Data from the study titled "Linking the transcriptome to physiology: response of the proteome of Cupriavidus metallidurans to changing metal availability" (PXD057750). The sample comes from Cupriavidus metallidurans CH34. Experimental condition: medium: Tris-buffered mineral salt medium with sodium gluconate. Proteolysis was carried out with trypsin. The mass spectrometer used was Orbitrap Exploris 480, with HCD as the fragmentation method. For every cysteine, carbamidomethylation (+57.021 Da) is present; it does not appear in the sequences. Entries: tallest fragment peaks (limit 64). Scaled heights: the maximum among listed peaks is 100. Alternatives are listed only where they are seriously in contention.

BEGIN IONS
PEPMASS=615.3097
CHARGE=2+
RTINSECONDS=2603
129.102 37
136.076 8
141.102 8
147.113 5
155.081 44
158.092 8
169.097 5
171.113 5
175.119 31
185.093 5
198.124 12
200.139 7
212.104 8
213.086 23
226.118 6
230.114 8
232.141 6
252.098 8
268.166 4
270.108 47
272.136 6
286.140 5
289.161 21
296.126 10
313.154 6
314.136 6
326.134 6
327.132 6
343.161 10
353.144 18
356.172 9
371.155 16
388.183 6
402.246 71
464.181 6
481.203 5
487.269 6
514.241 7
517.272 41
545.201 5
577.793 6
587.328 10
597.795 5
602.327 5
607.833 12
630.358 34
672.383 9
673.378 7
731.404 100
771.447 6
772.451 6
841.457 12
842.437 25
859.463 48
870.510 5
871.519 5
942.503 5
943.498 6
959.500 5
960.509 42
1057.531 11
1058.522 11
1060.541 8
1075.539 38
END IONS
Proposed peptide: GPDTQTIDLGGR, near certain, 99%
Modified residues: none | Monoisotopic mass: 1228.6048 Da | Error: +0.1 ppm | Bond coverage: 10 of 11 | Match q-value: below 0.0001 | Species: Cupriavidus metallidurans | Residues the ladder does not order: G1-P2
Peaks accounted for:
y7	731.40
y4	402.25
y8	859.46
b3	270.11
b2	155.08
y9	960.51
y5	517.27
y10	1075.54
y6	630.36
y1	175.12
y8-NH3	842.44
internal PD	213.09
y3	289.16
b4-H2O	353.14
b4	371.16
y8-H2O	841.46
y10-H2O	1057.53
a4	343.16
internal PDT-H2O	296.13
internal TQ	230.11
internal TQ-H2O	212.10
y1-NH3	158.09
b3-H2O	252.10
y11-H2O++	577.79
y3-NH3	272.14
internal PDT	314.14
y9-H2O isotope	943.50
y2	232.14
internal PD-CO	185.09
y9-H2O	942.50
internal LG	171.11
internal DLG	286.14
b5-H2O	481.20